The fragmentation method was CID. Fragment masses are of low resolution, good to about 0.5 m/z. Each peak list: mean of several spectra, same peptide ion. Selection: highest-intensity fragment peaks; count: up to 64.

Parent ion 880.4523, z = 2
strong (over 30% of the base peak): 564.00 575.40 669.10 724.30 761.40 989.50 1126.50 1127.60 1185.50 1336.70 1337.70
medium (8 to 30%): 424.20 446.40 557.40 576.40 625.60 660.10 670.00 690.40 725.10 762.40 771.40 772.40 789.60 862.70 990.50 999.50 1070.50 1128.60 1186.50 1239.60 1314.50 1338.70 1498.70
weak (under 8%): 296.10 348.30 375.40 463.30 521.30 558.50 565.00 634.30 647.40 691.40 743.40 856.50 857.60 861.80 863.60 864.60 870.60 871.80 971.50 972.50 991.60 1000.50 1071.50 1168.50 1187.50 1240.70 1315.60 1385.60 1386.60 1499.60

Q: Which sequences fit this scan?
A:
1) E(pyro)ALQPIHDLADEAISR (prob. 0.99)

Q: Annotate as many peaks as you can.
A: b3+ 296.10, y3+ 375.40, b4+ 424.20, y4+ 446.40, b5+ 521.30, y5-H2O+ 557.40, y5-H2O+ isotope 558.50, y10++ 564.00, y5+ 575.40, y5+ isotope 576.40, b6+ 634.30, y12++ 669.10, y6+ 690.40, y6+ isotope 691.40, y7+ 761.40, y7+ isotope 762.40, b7+ 771.40, b7+ isotope 772.40, y14++ 789.60, y8-H2O+ 856.50, y9+ 989.50, y9+ isotope 990.50, b9+ 999.50, b9+ isotope 1000.50, b10+ 1070.50, b10+ isotope 1071.50, y10+ 1126.50, y10+ isotope 1127.60, b11-NH3+ 1168.50, b11+ 1185.50, b11+ isotope 1186.50, y11+ 1239.60, y11+ isotope 1240.70, b12+ 1314.50, b12+ isotope 1315.60, y12+ 1336.70, y12+ isotope 1337.70, b13+ 1385.60, b13+ isotope 1386.60, b14+ 1498.70, b14+ isotope 1499.60